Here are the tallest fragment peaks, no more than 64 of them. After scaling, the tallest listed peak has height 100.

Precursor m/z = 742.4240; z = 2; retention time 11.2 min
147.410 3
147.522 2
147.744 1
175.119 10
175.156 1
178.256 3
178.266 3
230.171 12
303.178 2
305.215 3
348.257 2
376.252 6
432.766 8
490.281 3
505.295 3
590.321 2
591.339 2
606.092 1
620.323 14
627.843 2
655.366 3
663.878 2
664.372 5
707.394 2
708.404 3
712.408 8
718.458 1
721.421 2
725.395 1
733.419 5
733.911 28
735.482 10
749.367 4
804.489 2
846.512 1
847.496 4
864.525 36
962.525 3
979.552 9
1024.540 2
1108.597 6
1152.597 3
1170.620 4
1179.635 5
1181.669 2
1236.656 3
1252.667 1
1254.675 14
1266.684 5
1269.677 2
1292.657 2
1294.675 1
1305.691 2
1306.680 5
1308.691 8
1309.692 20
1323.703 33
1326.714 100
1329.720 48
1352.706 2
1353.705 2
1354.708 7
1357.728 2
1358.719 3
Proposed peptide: (tmtpro)-AEDEK(tmtpro)QR - 99%
Precursor mass error: +3.2 ppm
Intensity explained: 33%
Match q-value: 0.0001
Fragment annotation: 175.119 [y1], 303.178 [y2], 735.482 [y3], 864.525 [y4], 432.766 [y4(2+)], 979.552 [y5], 490.281 [y5(2+)], 1108.597 [y6], 376.252 [b1], 505.295 [b2], 620.323 [b3], 749.367 [b4], 1181.669 [b5], 591.339 [b5(2+)], 655.366 [b6(2+)], 718.458 [y3-NH3], 846.512 [y4-H2O], 847.496 [y4-NH3], 962.525 [y5-NH3], 348.257 [a1], 733.419 [prec-H2O(2+)], 733.911 [prec-NH3(2+)], 305.215 [whole tag]

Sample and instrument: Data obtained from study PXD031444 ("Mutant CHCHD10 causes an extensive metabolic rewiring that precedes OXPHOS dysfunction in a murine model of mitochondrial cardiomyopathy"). Material from Mus musculus was analysed. Recorded for this sample: material: heart. Peptides were generated by digestion with trypsin. Fragmentation was carried out by HCD, with Orbitrap Fusion Lumos as the instrument.